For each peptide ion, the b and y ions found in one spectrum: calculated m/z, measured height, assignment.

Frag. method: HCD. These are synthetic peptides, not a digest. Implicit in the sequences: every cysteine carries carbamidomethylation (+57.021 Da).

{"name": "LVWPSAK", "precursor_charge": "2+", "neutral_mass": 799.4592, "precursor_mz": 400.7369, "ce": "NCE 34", "ions": {"147.113": [27, "y1"], "213.160": [27, "b2"], "218.150": [21, "y2"], "305.182": [27, "y3"], "402.235": [100, "y4"], "588.314": [43, "y5"], "687.382": [7, "y6"]}}

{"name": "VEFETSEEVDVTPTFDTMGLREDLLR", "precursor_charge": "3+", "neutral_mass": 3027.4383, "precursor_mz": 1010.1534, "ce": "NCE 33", "ions": {"175.119": [79, "y1"], "229.118": [99, "b2"], "376.187": [17, "b3"], "401.287": [65, "y3"], "505.229": [10, "b4"], "516.314": [9, "y4"], "602.329": [52, "y10++"], "645.357": [5, "y5"], "783.901": [9, "y13++"], "832.427": [56, "y14++"], "882.951": [37, "y15++"], "932.485": [100, "y16++"], "989.999": [87, "y17++"], "1039.533": [85, "y18++"], "1104.054": [51, "y19++"], "1165.490": [11, "b10"], "1168.576": [35, "y20++"], "1203.651": [18, "y10"], "1212.092": [60, "y21++"], "1262.615": [55, "y22++"], "1327.137": [18, "y23++"], "1400.671": [17, "y24++"]}}

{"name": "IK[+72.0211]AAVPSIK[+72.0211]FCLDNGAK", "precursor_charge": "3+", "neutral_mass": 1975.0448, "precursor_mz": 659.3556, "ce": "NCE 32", "ions": {"138.089": [1, "y3++"], "147.113": [22, "y1"], "195.111": [1, "y4++"], "218.150": [5, "y2"], "275.171": [14, "y3"], "278.179": [1, "b5++"], "314.207": [40, "b2"], "326.705": [2, "b6++"], "370.221": [1, "b7++"], "385.245": [20, "b3"], "389.214": [33, "y4"], "456.282": [53, "b4"], "462.716": [1, "y8++"], "504.241": [46, "y5"], "526.821": [2, "b9++"], "555.350": [100, "b5"], "617.325": [34, "y6"], "652.403": [6, "b6"], "739.435": [13, "b7"], "852.519": [16, "b8"], "1052.635": [3, "b9"], "1199.703": [1, "b10"]}}

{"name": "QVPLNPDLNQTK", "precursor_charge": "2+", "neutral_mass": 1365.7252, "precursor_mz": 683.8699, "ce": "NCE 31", "ions": {"147.113": [28, "y1"], "228.134": [31, "b2"], "248.160": [5, "y2"], "325.187": [70, "b3"], "376.219": [4, "y3"], "438.271": [2, "b4"], "465.238": [8, "y8++"], "490.262": [12, "y4"], "552.314": [6, "b5"], "570.306": [58, "y10++"], "603.346": [31, "y5"], "619.841": [3, "y11++"], "649.367": [1, "b6"], "718.373": [7, "y6"], "815.426": [84, "y7"], "877.478": [1, "b8"], "929.469": [42, "y8"], "1042.553": [7, "y9"], "1139.605": [100, "y10"], "1238.674": [4, "y11"]}}

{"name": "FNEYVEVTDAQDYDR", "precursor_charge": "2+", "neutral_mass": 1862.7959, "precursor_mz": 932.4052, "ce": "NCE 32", "ions": {"175.119": [73, "y1"], "262.119": [72, "b2"], "391.161": [87, "b3"], "453.209": [17, "y3"], "554.225": [22, "b4"], "653.293": [1, "b5"], "696.295": [18, "y5"], "767.332": [36, "y6"], "782.336": [14, "b6"], "882.359": [27, "y7"], "983.406": [69, "y8"], "1082.475": [45, "y9"], "1097.479": [1, "b9"], "1211.517": [100, "y10"], "1310.586": [29, "y11"], "1473.649": [6, "y12"], "1602.692": [7, "y13"]}}

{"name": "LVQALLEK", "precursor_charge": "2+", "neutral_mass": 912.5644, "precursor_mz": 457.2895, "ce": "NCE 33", "ions": {"147.113": [74, "y1"], "213.160": [52, "b2"], "276.155": [48, "y2"], "341.218": [11, "b3"], "389.239": [64, "y3"], "412.255": [11, "b4"], "502.324": [39, "y4"], "573.361": [72, "y5"], "701.419": [100, "y6"], "800.488": [44, "y7"]}}

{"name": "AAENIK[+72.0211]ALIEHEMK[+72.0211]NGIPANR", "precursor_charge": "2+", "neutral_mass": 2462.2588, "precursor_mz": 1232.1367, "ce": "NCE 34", "ions": {"143.081": [13, "b2"], "175.119": [45, "y1"], "386.167": [36, "b4"], "457.252": [73, "y4"], "499.251": [18, "b5"], "627.357": [14, "y6"], "741.400": [11, "y7"], "770.404": [9, "b7"], "941.516": [9, "y8"], "1072.557": [22, "y9"], "1201.599": [100, "y10"], "1338.658": [33, "y11"], "1467.701": [25, "y12"], "1580.785": [28, "y13"], "1693.869": [15, "y14"], "1764.906": [21, "y15"]}}

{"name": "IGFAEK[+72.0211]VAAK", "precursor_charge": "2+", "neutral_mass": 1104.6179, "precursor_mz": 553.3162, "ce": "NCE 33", "ions": {"147.113": [12, "y1"], "171.113": [22, "b2"], "218.150": [12, "y2"], "289.187": [23, "y3"], "318.181": [13, "b3"], "359.211": [1, "y6++"], "388.255": [17, "y4"], "389.218": [2, "b4"], "394.729": [5, "y7++"], "468.263": [7, "y8++"], "496.774": [1, "y9++"], "518.261": [2, "b5"], "588.372": [26, "y5"], "717.414": [54, "y6"], "788.451": [80, "y7"], "935.520": [30, "y8"], "992.541": [100, "y9"]}}

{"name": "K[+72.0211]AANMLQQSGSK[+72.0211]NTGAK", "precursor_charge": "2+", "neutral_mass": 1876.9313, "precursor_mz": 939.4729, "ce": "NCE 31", "ions": {"147.113": [15, "y1"], "218.150": [7, "y2"], "272.160": [57, "b2"], "275.171": [24, "y3"], "343.198": [67, "b3"], "376.219": [27, "y4"], "457.241": [36, "b4"], "490.262": [27, "y5"], "588.281": [44, "b5"], "589.294": [14, "y11++"], "645.836": [1, "y12++"], "690.378": [14, "y6"], "701.365": [15, "b6"], "777.410": [14, "y7"], "802.391": [4, "b14++"], "829.424": [9, "b7"], "834.432": [34, "y8"], "839.415": [1, "y16++"], "921.464": [100, "y9"], "957.482": [2, "b8"], "1044.514": [5, "b9"], "1049.522": [43, "y10"], "1101.536": [2, "b10"], "1177.581": [51, "y11"], "1188.568": [2, "b11"], "1290.665": [45, "y12"], "1421.705": [16, "y13"], "1502.727": [1, "b13"], "1535.748": [19, "y14"], "1603.774": [1, "b14"], "1606.785": [14, "y15"], "1660.796": [4, "b15"], "1677.823": [2, "y16"]}}

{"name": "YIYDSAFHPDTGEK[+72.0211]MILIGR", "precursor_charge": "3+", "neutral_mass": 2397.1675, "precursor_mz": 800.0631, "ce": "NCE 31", "ions": {"175.119": [12, "y1"], "232.140": [7, "y2"], "277.155": [23, "b2"], "345.224": [11, "y3"], "440.218": [7, "b3"], "458.309": [9, "y4"], "571.393": [7, "y5"], "642.277": [2, "b5"], "702.433": [14, "y6"], "769.903": [10, "y13++"], "843.438": [3, "y14++"], "902.549": [6, "y7"], "922.472": [2, "y16++"], "979.986": [8, "y17++"], "1031.592": [4, "y8"], "1061.517": [100, "y18++"], "1088.613": [3, "y9"], "1118.059": [3, "y19++"], "1304.688": [6, "y11"], "1310.569": [5, "b11"], "1401.741": [68, "y12"], "1496.633": [1, "b13"], "1538.800": [4, "y13"]}}

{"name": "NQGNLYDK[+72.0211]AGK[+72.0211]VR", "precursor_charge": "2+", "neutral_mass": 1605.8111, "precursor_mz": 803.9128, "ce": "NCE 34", "ions": {"175.119": [35, "y1"], "243.109": [38, "b2"], "274.187": [15, "y2"], "300.130": [13, "b3"], "414.173": [12, "b4"], "474.303": [7, "y3"], "527.257": [12, "b5"], "531.325": [37, "y4"], "602.362": [38, "y5"], "802.478": [63, "y6"], "917.505": [77, "y7"], "1080.568": [100, "y8"], "1193.652": [36, "y9"], "1307.695": [22, "y10"], "1364.717": [71, "y11"]}}